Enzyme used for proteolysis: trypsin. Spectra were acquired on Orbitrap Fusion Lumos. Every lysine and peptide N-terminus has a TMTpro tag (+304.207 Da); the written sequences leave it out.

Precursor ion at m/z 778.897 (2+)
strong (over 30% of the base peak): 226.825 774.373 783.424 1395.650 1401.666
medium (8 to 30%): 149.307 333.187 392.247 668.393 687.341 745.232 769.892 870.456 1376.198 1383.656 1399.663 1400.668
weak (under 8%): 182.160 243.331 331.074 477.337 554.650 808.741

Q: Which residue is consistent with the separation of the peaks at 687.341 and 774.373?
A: The match is serine (S): gap 87.032, residue mass 87.032.

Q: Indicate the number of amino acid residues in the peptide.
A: Residue count: 11.

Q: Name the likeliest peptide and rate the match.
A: SIYDSPQETGR (confidence 99%)

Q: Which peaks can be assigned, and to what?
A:
- y3, 333.187
- b1, 392.247
- a2, 477.337
- b3, 668.393
- y6, 687.341
- parent-H2O²⁺, 769.892
- y7, 774.373
- b4, 783.424
- b5, 870.456

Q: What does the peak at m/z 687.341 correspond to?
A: The peak at m/z 687.341 is the ion y6, which here means the last 6 residues (PQETGR), charge 1+.

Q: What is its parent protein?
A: Serin protease (Bd2428, Q6MKG5), residues 209 to 219.

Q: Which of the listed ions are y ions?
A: y3, y6 and y7.